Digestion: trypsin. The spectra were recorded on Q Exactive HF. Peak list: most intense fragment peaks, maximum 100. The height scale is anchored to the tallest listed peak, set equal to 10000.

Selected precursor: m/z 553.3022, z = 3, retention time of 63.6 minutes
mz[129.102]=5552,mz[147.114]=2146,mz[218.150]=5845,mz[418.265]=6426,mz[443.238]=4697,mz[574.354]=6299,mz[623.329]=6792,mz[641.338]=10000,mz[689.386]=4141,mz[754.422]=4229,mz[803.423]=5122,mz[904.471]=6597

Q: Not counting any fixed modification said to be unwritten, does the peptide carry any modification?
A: No, there is none to report.

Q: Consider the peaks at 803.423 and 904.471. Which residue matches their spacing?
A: Observed 101.048, residue mass 101.048, matched to threonine (T).

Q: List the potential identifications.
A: KWGAPTITNDGVSIAK - 99%

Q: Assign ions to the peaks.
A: y1-H2O+ = 129.102; y1+ = 147.114; y2+ = 218.150; y4+ = 418.265; b4+ = 443.238; y6+ = 574.354; b6-H2O+ = 623.329; b6+ = 641.338; y7+ = 689.386; b7+ = 754.422; y8+ = 803.423; y9+ = 904.471